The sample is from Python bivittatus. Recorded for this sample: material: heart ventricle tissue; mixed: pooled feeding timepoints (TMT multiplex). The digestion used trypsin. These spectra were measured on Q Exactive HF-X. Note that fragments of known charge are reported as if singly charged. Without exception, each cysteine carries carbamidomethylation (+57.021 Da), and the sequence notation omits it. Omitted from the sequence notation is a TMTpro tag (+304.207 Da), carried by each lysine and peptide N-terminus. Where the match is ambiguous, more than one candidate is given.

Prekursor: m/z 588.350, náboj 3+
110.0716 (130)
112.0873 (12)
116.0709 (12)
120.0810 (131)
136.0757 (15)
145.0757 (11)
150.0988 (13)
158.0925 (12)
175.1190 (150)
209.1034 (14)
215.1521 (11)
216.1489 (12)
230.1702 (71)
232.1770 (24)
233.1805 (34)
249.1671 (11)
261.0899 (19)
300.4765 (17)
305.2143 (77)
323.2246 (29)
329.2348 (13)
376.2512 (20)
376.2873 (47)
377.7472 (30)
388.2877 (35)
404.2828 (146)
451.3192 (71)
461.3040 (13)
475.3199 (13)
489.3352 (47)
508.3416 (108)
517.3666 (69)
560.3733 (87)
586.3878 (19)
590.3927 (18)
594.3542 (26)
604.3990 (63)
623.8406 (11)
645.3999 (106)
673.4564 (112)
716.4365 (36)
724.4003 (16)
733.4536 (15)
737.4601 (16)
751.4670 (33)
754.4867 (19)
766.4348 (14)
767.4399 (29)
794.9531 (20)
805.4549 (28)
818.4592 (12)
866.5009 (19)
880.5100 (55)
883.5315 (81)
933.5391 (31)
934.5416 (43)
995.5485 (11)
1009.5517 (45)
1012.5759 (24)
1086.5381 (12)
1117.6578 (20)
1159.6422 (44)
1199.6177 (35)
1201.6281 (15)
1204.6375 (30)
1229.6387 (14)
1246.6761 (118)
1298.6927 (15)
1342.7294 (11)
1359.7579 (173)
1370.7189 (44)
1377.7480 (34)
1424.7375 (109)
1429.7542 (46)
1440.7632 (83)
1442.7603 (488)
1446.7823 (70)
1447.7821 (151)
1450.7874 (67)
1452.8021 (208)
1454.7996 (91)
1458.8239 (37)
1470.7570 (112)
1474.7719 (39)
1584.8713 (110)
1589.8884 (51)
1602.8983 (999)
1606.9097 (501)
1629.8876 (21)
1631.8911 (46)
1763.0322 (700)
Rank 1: VISFEEFKR (99%)
Elemental formula: C70[13C]14H133N15[15N]4O21
Calculated monoisotopic mass: 1762.0275 Da
Share of listed intensity explained: 31%
Bond coverage: 7 of 8
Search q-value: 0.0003
Taxon: Python bivittatus
Precursor neutral mass: 1762.028 Da
Order not fixed by the main ion series: F7-K8
Marked peaks: 112.0873 -> imm. R-NH3 | 120.0810 -> imm. F | 158.0925 -> y1-NH3 | 175.1190 -> y1 | 305.2143 -> cleaved tag | 376.2873 -> a1 | 377.7472 -> y3++ | 404.2828 -> b1 | 517.3666 -> b2 | 586.3878 -> b3-H2O | 590.3927 -> y2-NH3 | 604.3990 -> b3 | 623.8406 -> y7++ | 733.4536 -> b4-H2O | 737.4601 -> y3-NH3 | 751.4670 -> b4 | 754.4867 -> y3 | 866.5009 -> y4-NH3 | 880.5100 -> b5 | 883.5315 -> y4 | 995.5485 -> y5-NH3 | 1009.5517 -> b6 | 1012.5759 -> y5 | 1159.6422 -> y6 | 1229.6387 -> y7-NH3 | 1246.6761 -> y7 | 1342.7294 -> y8-NH3 | 1359.7579 -> y8 | 1763.0322 -> p